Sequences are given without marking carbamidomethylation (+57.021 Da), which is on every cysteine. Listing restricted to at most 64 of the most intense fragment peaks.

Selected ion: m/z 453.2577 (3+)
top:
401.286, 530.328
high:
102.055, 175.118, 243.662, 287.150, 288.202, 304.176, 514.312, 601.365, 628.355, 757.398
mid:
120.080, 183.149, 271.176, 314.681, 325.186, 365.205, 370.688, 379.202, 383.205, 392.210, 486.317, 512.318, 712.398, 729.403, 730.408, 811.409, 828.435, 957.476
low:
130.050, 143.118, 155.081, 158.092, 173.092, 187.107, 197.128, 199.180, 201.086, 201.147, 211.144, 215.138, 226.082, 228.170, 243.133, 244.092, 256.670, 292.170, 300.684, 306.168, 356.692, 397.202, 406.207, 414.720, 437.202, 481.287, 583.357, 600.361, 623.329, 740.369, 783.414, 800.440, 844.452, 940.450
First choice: FRPLNEAEILR
Match confidence: likely
Other contenders: FRPLNQ(+0.98)AEILR (unlikely)
Fragment matches for the leading candidate: 530.328 (y4), 401.286 (y3), 628.355 (b5), 601.365 (y5), 757.398 (b6), 102.055 (imm E), 175.118 (y1), 288.202 (y2), 514.312 (b4), 287.150 (b2-NH3), 304.176 (b2), 730.408 (y6), 512.318 (y4-H2O), 379.202 (b6++), 729.403 (a6), 120.080 (imm F), 314.681 (b5++), 271.176 (y2-NH3), 370.688 (b6-NH3++), 828.435 (b7), 486.317 (a4), 183.149 (int. PL-CO), 712.398 (y6-H2O), 811.409 (b7-NH3), 957.476 (b8), 325.186 (int. PLN), 201.086 (int. EA), 740.369 (b6-NH3), 406.207 (b7-NH3++), 244.092 (int. NE), 211.144 (int. PL), 173.092 (int. EA-CO), 844.452 (y7), 600.361 (a5), 940.450 (b8-NH3), 158.092 (y1-NH3), 226.082 (int. NE-H2O), 414.720 (b7++), 800.440 (a7), 215.138 (int. EI-CO), 306.168 (b5-NH3++), 243.133 (int. EI), 583.357 (y5-H2O), 201.147 (y3++), 481.287 (int. RPLN)

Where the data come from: Origin (species): Homo sapiens. Sample conditions: clinical group: histologically normal; time: fetal; material: brain; extract: SDS-PAGE gel protein fractionation; method: gel fractionation, LTQ Orbitrap Velos; fraction: 08. Proteins were proteolysed with trypsin. For these spectra the fragmentation method was HCD.